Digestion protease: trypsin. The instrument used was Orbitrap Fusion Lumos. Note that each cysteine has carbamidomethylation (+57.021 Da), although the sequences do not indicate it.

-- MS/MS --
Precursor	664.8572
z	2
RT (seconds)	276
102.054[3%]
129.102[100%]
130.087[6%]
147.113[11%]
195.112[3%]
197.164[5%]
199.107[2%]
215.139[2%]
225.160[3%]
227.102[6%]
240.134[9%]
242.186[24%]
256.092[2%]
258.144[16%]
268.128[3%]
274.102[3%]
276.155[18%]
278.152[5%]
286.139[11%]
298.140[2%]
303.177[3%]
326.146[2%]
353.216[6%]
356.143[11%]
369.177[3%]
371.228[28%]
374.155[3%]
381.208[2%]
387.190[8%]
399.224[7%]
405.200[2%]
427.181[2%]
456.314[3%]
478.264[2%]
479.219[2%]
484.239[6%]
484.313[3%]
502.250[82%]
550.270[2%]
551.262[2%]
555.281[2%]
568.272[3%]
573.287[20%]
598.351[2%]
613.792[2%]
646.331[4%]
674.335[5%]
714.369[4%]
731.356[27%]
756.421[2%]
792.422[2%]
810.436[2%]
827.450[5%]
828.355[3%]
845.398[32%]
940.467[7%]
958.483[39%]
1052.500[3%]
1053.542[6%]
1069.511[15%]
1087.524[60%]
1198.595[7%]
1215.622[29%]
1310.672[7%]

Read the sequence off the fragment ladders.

Charge 2+ and m/z 664.8572 put the neutral mass of the precursor at 1327.700 Da.

From a start of water plus a proton (19.018), the y ions read from the C-terminal end:
y1 147.113: +128.095 = K
y2 276.155: +129.042 = E
y3 405.200: +129.045 = E
y4 502.250: +97.050 = P
y5 573.287: +71.037 = A
y6 674.335: +101.048 = T
y7 731.356: +57.021 = G
y8 845.398: +114.042 = N
y9 958.483: +113.085 = L/I
y10 1087.524: +129.041 = E
y11 1215.622: +128.098 = K
The whole peptide (MH+) lies 113.09 above the last y ion, matching L/I

b series, read from the N-terminus, beginning at a proton (1.007):
b2 242.186: +241.179 = a mass that would fit K + L/I
b3 371.228: +129.042 = E
b4 484.313: +113.085 = L/I
b5 598.351: +114.038 = N
b7 756.421: +158.070 = a mass that would fit A + S, or G + T

Answer: the peptide is LKELNGTAPEEK, with calculated mass 1327.698 Da. Note that the steps do not separate L from I.

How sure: 0.99
Identified fragments: 129.102 y1-H2O, 502.250 y4, 1087.524 y10, 958.483 y9, 845.398 y8, 1215.622 y11, 371.228 b3, 731.356 y7, 242.186 b2, 573.287 y5, 276.155 y2, 258.144 y2-H2O, 1069.511 y10-H2O, 147.113 y1, 356.143 PEE internal, 387.190 y3-H2O, 1198.595 y11-NH3, 940.467 y9-H2O, 484.239 y4-H2O, 353.216 b3-H2O, 227.102 PE internal, 130.087 y1-NH3, 674.335 y6, 225.160 b2-NH3, 484.313 b4, 102.054 E immonium, 598.351 b5, 298.140 APE internal, 810.436 b8-NH3, 555.281 y5-H2O, 199.107 PE-CO internal, 405.200 y3, 427.181 APEE internal, 756.421 b7